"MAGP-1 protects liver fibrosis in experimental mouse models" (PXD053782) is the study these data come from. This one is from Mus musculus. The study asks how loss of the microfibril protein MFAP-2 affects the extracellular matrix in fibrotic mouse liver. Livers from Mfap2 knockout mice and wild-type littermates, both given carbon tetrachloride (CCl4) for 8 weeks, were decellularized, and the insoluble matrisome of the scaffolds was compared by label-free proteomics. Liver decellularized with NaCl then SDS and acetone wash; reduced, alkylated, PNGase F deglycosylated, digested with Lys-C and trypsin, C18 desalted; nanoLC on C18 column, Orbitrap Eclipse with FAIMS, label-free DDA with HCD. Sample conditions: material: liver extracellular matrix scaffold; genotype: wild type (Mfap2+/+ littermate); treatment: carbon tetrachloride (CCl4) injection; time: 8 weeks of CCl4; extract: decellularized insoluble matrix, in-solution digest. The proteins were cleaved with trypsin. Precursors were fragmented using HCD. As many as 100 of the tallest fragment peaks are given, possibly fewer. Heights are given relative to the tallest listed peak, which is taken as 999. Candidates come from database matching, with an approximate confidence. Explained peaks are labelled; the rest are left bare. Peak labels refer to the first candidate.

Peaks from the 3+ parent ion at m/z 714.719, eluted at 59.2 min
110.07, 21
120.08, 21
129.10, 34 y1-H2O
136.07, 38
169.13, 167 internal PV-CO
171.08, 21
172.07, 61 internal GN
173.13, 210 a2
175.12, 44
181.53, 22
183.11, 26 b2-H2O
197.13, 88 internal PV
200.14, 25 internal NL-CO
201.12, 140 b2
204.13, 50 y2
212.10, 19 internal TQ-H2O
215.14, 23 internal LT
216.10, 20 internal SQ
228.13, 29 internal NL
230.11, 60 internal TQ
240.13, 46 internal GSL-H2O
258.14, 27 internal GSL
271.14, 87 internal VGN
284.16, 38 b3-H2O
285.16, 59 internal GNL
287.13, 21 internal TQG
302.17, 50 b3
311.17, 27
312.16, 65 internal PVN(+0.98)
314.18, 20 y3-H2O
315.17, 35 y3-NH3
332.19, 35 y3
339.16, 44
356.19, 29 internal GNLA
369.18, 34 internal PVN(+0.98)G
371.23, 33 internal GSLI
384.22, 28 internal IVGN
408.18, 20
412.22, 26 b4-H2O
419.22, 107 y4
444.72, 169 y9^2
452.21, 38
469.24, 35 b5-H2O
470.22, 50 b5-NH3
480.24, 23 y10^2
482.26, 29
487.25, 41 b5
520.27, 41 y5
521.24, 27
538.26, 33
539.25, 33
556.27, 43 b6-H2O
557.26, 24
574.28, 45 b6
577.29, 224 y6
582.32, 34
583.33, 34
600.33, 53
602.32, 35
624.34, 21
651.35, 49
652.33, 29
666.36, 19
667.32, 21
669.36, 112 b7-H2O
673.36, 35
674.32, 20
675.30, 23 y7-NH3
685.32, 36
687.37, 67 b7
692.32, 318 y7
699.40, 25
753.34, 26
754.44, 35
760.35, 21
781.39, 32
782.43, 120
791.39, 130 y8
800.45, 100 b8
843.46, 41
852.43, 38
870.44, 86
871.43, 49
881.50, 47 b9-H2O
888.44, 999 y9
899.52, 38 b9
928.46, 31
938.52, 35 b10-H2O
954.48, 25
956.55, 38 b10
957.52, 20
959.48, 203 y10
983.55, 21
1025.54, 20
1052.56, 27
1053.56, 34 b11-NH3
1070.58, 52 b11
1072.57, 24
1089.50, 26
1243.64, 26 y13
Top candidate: SLTQGSLIVGNLAPVN(+0.98)GTSQGK 99%
Mods: deamidation on N16; Chemical formula: C91H156N26O33; Monoisotopic mass: 2141.1328 Da; Matched intensity: 75%; Observed mass: 2141.135 Da; Order taken from the database: S1-L2, Q4-G5, G21-K22